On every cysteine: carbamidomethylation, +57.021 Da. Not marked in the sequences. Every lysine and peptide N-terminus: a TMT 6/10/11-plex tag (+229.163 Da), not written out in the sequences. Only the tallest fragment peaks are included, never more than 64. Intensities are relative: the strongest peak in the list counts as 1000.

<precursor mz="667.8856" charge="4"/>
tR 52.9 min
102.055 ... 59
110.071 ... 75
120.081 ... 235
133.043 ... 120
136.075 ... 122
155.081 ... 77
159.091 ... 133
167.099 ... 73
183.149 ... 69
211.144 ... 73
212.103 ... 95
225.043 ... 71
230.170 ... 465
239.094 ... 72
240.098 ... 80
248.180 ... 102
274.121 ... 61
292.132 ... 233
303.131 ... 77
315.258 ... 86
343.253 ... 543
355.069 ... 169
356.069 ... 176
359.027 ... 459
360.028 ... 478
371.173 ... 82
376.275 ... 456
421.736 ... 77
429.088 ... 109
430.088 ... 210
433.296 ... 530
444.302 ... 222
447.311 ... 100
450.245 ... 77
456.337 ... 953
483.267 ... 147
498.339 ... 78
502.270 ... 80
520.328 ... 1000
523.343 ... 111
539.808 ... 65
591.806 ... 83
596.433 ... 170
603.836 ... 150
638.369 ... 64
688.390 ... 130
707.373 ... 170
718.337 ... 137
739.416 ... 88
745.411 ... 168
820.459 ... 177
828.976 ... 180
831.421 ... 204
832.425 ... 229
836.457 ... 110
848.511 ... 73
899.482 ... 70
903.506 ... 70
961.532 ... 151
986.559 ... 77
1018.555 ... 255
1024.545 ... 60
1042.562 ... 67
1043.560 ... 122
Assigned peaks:
102.055	imm E
212.103	int. GPG
230.170	cleaved tag
315.258	a1
343.253	b1
376.275	y1
433.296	y2
444.302	b2
520.328	y3
523.343	b3-H2O
688.390	b4
745.411	b5
820.459	y13-NH3²⁺
828.976	y13²⁺
899.482	b7
961.532	b16²⁺
1018.555	b17²⁺
Proposed sequence: LTPM[Oxidation]GPGISELRPVLDNLSGK (almost certain)
Mods: oxidation on M4
Calculated mass: 2667.5035 Da
Precursor mass error: +3.7 ppm
Matched intensity: 41%
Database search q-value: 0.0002
Order not fixed by the main ion series: P3-M4, P6-G7, S9-D16

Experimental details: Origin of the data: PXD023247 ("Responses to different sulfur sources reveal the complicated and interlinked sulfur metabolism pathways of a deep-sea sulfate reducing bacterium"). Source organism: Oceanidesulfovibrio marinus. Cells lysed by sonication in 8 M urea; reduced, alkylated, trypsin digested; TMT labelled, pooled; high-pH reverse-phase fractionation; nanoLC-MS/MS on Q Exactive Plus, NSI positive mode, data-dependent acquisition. Cleavage enzyme: trypsin. Setup: Q Exactive Plus, HCD.